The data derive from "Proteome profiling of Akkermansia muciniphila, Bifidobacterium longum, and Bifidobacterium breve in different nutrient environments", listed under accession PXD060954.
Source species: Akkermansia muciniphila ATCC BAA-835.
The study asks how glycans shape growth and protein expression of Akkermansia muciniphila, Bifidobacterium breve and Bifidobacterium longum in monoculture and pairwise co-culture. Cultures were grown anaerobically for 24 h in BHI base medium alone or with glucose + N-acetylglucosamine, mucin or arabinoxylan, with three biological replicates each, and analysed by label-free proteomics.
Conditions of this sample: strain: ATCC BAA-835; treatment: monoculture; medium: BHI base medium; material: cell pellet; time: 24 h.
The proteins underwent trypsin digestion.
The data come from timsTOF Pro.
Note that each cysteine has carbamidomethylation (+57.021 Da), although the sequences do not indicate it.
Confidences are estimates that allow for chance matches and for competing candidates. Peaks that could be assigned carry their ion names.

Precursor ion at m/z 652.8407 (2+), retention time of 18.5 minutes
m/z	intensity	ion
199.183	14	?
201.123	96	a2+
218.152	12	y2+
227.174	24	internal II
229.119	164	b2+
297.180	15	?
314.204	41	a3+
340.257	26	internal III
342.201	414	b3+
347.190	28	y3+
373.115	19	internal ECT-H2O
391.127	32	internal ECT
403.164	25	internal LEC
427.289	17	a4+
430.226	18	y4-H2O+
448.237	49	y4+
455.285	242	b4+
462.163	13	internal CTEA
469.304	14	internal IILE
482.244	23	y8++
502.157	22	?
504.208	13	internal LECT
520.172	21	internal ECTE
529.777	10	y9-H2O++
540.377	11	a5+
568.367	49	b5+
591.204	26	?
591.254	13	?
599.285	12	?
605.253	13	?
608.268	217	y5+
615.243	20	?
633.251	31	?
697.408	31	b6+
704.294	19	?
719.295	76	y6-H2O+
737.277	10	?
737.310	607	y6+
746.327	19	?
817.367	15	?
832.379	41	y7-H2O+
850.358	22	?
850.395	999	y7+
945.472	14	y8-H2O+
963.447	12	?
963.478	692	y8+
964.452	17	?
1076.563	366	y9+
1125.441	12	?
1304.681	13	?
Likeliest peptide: DIIILECTEAK, probability 99%
PTMs: only the fixed ones
Formula: C56H97N13O20S
Theoretical neutral mass: 1303.6694 Da
Cleavages seen: 8 of 10
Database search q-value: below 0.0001
Protein match: Large ribosomal subunit protein bL33 (rpmG, B2ULP6)
Location: 4-14
Organism: Akkermansia muciniphila
Stretches of unproven order: D1-I2, A10-K11